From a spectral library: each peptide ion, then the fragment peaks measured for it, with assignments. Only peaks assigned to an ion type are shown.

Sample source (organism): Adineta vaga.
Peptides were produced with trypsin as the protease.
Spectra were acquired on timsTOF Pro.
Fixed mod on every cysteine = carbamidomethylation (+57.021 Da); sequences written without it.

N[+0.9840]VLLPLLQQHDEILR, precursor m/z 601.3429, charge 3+
328.187 12 b3
441.269 10 b4
576.313 12 y9++
632.855 4 y10++
645.352 4 y5
681.380 100 y11++
737.921 13 y12++
738.426 15 y12++ M+1
782.418 7 y6
794.468 20 y13++
910.478 7 y7
1038.522 8 y8
Reliability: confident